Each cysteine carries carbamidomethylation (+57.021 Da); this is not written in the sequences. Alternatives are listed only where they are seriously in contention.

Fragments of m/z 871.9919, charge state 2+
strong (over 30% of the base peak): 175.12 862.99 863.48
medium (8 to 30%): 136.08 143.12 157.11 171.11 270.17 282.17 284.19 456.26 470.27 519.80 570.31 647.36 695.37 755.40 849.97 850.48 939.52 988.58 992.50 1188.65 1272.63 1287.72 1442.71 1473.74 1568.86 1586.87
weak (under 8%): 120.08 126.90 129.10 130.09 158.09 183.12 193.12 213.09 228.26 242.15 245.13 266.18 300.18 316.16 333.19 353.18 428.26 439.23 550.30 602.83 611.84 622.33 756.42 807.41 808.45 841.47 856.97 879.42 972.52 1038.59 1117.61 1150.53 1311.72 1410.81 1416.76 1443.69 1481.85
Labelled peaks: y1 +R (175.12); y3 +AS (333.19); y10 (988.58); y11 +E (1117.61); y12 +A (1188.65); y13 +V (1287.72); y14 +E (1416.76); y16 +AV (1586.87); b4 (456.26); b7 +VAE (755.40); b9 +AL (939.52); b9++ (470.27); b10 +V (1038.59); b10++ (519.80); b13 +TTA (1311.72); b14 +V (1410.81); b15 +A (1481.85); b16 +S (1568.86); y1-H2O (157.11); y1-NH3 (158.09); y2-NH3 (245.13); y3-NH3 (316.16); y11-H2O++ (550.30); b4-NH3 (439.23); b12-H2O++ (611.84); b13-H2O++ (647.36); a4 (428.26); parent-H2O++ (862.99); parent-NH3++ (863.48); int. AV-CO (143.12); int. AV (171.11); int. AVA (242.15)
Best match: RAVEVAEALVTTAVASR
Assignment confidence: almost certain
Next best: none close
Modified residues: none
Formula: C74H131N23O25
Mass error: +0.3 ppm
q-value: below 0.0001
From protein: Efflux transporter, HAE1 family, outer membrane efflux protein (MXAN_5030, Q1D2D8)
Stretches of unproven order: A2-V3, A8-L9, T11-A13

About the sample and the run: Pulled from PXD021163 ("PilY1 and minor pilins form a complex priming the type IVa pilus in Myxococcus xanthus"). Species of origin: Myxococcus xanthus DK 1622. Conditions of this sample: strain: DK1622 derivative. Digestion: trypsin. Analysis was carried out on Q Exactive.